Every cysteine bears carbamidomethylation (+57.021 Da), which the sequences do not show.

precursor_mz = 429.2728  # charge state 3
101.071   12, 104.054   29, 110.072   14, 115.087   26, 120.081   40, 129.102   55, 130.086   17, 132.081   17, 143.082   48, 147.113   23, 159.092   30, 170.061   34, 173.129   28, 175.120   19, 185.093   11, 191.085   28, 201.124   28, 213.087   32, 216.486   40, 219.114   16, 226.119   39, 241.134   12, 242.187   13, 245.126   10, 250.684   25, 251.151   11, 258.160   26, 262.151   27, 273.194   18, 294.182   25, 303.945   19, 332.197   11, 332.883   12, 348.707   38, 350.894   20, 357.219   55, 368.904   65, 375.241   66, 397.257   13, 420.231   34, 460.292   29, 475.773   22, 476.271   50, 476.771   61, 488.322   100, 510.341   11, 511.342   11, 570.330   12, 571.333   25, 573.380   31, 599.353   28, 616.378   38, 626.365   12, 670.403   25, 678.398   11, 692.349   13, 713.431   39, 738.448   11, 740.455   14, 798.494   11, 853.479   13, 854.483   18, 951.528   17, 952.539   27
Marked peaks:
- immonium Q, 101.071
- immonium F, 120.081
- y1, 175.120
- b2, 242.187
- y2-NH3, 245.126
- y2, 262.151
- int AFI, 332.197
- y6-NH3++, 348.707
- y6++, 357.219
- y3, 375.241
- b4, 460.292
- y4, 488.322
- b5, 573.380
- y5-NH3, 599.353
- y5, 616.378
- y6, 713.431
- b7, 798.494
Possible peptides:
1. LKAFIPQLLSR	0.99
Modifications: none
Chemical formula: C61H104N16O14
Theoretical neutral mass: 1284.7918 Da
Mass error: +3.7 ppm
Matched intensity: 33%
Bond coverage: 8 of 10
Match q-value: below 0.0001
Precursor neutral mass: 1284.797 Da

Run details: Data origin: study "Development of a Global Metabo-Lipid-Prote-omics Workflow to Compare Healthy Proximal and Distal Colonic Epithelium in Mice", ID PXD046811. The sample was sourced from Mus musculus. Sample details: genotype: wild type; health: healthy. The peptides come from proteins digested with trypsin. Recorded with HCD fragmentation (instrument: Q Exactive HF-X).